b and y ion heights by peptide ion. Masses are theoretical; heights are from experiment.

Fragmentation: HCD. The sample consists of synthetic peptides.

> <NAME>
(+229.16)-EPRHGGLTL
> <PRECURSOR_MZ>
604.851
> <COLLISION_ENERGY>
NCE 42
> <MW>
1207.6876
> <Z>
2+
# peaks
132.102 Th / 65 y(1)
233.150 Th / 196 y(2)
359.213 Th / 793 b(1)
375.216 Th / 43 b(4)++
403.727 Th / 65 b(5)++
432.238 Th / 261 b(6)++
456.266 Th / 33 b(2)
488.780 Th / 120 b(7)++
539.304 Th / 120 b(8)++
597.336 Th / 217 y(6)
612.367 Th / 109 b(3)
753.437 Th / 22 y(7)
850.489 Th / 1000 y(8)
863.469 Th / 33 b(6)

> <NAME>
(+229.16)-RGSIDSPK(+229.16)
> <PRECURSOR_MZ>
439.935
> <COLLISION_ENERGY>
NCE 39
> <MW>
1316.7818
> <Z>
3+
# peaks
193.639 Th / 50 b(1)++
222.150 Th / 80 b(2)++
237.168 Th / 280 y(2)++
265.666 Th / 150 b(3)++
322.208 Th / 40 b(4)++
376.276 Th / 1000 y(1)
379.722 Th / 910 b(5)++
386.271 Th / 90 b(1)
423.238 Th / 140 b(6)++
473.328 Th / 580 y(2)
530.325 Th / 100 b(3)
560.361 Th / 270 y(3)
643.409 Th / 50 b(4)
675.387 Th / 60 y(4)
758.436 Th / 260 b(5)
845.468 Th / 40 b(6)

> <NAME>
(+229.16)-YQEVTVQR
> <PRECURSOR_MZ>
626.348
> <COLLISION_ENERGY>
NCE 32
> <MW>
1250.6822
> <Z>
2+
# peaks
175.119 Th / 1000 y(1)
303.178 Th / 40 y(2)
393.234 Th / 240 b(1)
402.246 Th / 50 y(3)
503.294 Th / 90 y(4)
521.292 Th / 230 b(2)
602.362 Th / 270 y(5)
650.335 Th / 530 b(3)
731.405 Th / 150 y(6)
749.403 Th / 390 b(4)
850.451 Th / 640 b(5)
859.463 Th / 400 y(7)
949.519 Th / 420 b(6)
1077.578 Th / 460 b(7)

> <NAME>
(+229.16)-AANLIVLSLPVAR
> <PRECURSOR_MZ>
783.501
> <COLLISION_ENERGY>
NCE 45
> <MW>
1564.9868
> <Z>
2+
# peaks
175.119 Th / 700 y(1)
246.156 Th / 100 y(2)
301.207 Th / 580 b(1)
372.244 Th / 390 b(2)
442.277 Th / 370 y(4)
486.287 Th / 990 b(3)
555.361 Th / 110 y(5)
599.371 Th / 1000 b(4)
642.393 Th / 100 y(6)
712.456 Th / 710 b(5)
755.477 Th / 110 y(7)
811.524 Th / 340 b(6)
854.546 Th / 130 y(8)
924.608 Th / 70 b(7)
967.630 Th / 100 y(9)
1011.640 Th / 40 b(8)
1080.714 Th / 40 y(10)
1194.757 Th / 40 y(11)
1265.794 Th / 50 y(12)

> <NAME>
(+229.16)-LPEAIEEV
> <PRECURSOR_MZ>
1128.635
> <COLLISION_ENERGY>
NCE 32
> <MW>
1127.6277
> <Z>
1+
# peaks
247.129 Th / 20 y(2)
343.254 Th / 1000 b(1)
376.171 Th / 20 y(3)
440.307 Th / 40 b(2)
560.293 Th / 10 y(5)
569.350 Th / 380 b(3)
640.387 Th / 540 b(4)
753.471 Th / 300 b(5)
786.388 Th / 230 y(7)
882.513 Th / 240 b(6)
1011.556 Th / 160 b(7)

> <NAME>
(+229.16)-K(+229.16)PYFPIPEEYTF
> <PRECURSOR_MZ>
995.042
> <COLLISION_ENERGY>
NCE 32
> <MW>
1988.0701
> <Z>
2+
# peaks
166.086 Th / 20 y(1)
267.134 Th / 90 y(2)
430.197 Th / 10 y(3)
559.240 Th / 20 y(4)
587.428 Th / 630 b(1)
602.878 Th / 1000 b(6)++
651.405 Th / 20 b(7)++
684.481 Th / 10 b(2)
715.926 Th / 230 b(8)++
780.447 Th / 570 b(9)++
785.335 Th / 320 y(6)
847.544 Th / 110 b(3)
861.979 Th / 190 b(10)++
912.503 Th / 120 b(11)++
994.613 Th / 440 b(4)
1091.665 Th / 70 b(5)
1142.540 Th / 10 y(9)
1204.749 Th / 730 b(6)
1402.656 Th / 30 y(11)
1430.845 Th / 40 b(8)
1559.887 Th / 60 b(9)
1722.951 Th / 10 b(10)

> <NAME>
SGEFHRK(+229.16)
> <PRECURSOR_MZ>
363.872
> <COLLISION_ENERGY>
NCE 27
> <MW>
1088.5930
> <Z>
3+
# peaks
145.061 Th / 120 b(2)
266.692 Th / 80 y(2)++
274.103 Th / 50 b(3)
335.222 Th / 160 y(3)++
376.276 Th / 80 y(1)
408.756 Th / 560 y(4)++
473.277 Th / 520 y(5)++
501.788 Th / 1000 y(6)++

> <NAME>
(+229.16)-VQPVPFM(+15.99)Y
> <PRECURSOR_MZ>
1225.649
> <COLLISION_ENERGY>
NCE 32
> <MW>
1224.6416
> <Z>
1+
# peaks
329.117 Th / 110 y(2)
329.239 Th / 410 b(1)
457.297 Th / 1000 b(2)
476.185 Th / 30 y(3)
554.350 Th / 340 b(3)
573.238 Th / 280 y(4)
653.418 Th / 990 b(4)
672.306 Th / 20 y(5)
750.471 Th / 10 b(5)
769.359 Th / 40 y(6)
897.540 Th / 120 b(6)

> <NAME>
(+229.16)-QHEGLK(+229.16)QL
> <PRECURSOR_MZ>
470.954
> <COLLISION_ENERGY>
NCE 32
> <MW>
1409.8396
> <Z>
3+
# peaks
132.102 Th / 40 y(1)
248.147 Th / 400 b(2)++
260.160 Th / 70 y(2)
312.669 Th / 640 b(3)++
341.180 Th / 1000 b(4)++
358.229 Th / 290 b(1)
397.722 Th / 200 b(5)++
458.787 Th / 20 y(6)++
495.288 Th / 650 b(2)
527.316 Th / 40 y(7)++
576.351 Th / 760 b(6)++
617.418 Th / 460 y(3)
624.330 Th / 100 b(3)
640.380 Th / 70 b(7)++
681.352 Th / 170 b(4)
730.502 Th / 100 y(4)
787.524 Th / 330 y(5)
916.567 Th / 70 y(6)

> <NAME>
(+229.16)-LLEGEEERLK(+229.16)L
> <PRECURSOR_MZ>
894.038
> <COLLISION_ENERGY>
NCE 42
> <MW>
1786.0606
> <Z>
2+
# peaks
343.254 Th / 1000 b(1)
444.297 Th / 60 y(5)++
456.338 Th / 310 b(2)
489.360 Th / 290 y(2)
585.381 Th / 310 b(3)
593.319 Th / 50 b(8)++
601.851 Th / 70 y(8)++
602.444 Th / 210 y(3)
642.402 Th / 100 b(4)
758.545 Th / 220 y(4)
771.445 Th / 200 b(5)
887.588 Th / 170 y(5)
900.488 Th / 140 b(6)
1016.630 Th / 150 y(6)
1029.530 Th / 120 b(7)
1202.694 Th / 240 y(8)
1331.737 Th / 190 y(9)
1444.821 Th / 200 y(10)

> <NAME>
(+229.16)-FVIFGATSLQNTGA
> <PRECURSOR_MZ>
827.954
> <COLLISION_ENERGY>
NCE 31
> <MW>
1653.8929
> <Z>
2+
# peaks
248.124 Th / 260 y(3)
362.167 Th / 200 y(4)
377.239 Th / 230 b(1)
476.307 Th / 490 b(2)
490.226 Th / 140 y(5)
589.391 Th / 950 b(3)
736.460 Th / 600 b(4)
793.481 Th / 730 b(5)
864.518 Th / 1000 b(6)
965.566 Th / 770 b(7)
1052.598 Th / 870 b(8)
1165.682 Th / 490 b(9)
1293.740 Th / 730 b(10)

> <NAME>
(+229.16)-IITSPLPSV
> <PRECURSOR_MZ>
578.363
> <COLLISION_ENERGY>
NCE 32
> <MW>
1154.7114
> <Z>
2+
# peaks
205.118 Th / 150 y(2)
302.171 Th / 1000 y(3)
343.254 Th / 90 b(1)
456.338 Th / 110 b(2)
557.386 Th / 110 b(3)
644.418 Th / 360 b(4)
741.471 Th / 40 b(5)
854.555 Th / 780 b(6)